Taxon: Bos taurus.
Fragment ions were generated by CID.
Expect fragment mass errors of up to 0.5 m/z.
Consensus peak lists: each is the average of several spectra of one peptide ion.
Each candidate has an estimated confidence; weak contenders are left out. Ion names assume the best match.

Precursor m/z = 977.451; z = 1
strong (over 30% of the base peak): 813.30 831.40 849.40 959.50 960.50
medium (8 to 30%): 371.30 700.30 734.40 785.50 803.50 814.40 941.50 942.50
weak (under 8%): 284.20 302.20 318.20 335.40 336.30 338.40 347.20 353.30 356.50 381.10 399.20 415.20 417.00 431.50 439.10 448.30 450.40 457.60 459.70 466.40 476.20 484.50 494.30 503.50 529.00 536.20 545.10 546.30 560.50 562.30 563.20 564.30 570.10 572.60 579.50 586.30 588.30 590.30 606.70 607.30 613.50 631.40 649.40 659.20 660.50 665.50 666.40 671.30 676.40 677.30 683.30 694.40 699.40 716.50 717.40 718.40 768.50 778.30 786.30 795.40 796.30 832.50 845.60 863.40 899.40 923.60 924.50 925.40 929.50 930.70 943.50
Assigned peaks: 371.30 [y3 +SHK], 734.40 [y6 +CFL], 831.40 [b7], 476.20 [b4-H2O], 813.30 [b7-H2O], 803.50 [a7], 959.50 [precursor-H2O], 814.40 [b7-H2O 13C], 832.50 [b7 13C]
Top hit: NECFLSHK
Confidence in the match: 99%
Close rivals: none
Chemical formula: C42H64N12O13S
Calculated mass: 976.4437 Da
Bond coverage: 3 of 7
Species: Bos taurus